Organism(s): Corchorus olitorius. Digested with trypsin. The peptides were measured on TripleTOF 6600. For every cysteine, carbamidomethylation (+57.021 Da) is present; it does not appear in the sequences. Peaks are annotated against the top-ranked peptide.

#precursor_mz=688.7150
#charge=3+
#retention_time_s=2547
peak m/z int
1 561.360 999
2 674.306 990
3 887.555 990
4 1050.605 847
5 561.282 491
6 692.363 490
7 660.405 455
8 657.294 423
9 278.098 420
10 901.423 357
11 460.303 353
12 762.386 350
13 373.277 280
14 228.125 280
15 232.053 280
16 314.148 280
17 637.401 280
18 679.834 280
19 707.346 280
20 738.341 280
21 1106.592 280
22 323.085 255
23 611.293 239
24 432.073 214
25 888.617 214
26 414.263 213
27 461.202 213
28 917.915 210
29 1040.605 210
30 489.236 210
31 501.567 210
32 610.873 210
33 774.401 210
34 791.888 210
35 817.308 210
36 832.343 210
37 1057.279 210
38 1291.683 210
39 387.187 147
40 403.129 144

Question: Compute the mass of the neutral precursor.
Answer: It is 2063.123 Da, since (m/z − 1.00728) × 3 gives that value.

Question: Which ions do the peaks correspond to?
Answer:
y5	561.360
b6	674.306
y8	887.555
y9	1050.605
y6	660.405
b6-NH3	657.294
b8	901.423
y4	460.303
y3	373.277
y11-H2O^2	637.401
PSFE internal	461.202
b11	1291.683

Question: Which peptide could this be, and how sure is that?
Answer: VPSFENVQIYNLVTSILK (very high, 99%)

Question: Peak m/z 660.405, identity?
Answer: At m/z 660.405: y6, corresponding to the last 6 residues (VTSILK), charge 1+.

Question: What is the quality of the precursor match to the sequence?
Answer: The error is -3.4 ppm relative to the theoretical m/z of 688.7174.

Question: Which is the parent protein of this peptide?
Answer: Type I phosphodiesterase/nucleotide pyrophosphatase/phosphate transferase (COLO4_18210, A0A1R3J9Z4), residues 452 to 469.

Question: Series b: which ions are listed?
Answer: b6, b8 and b11.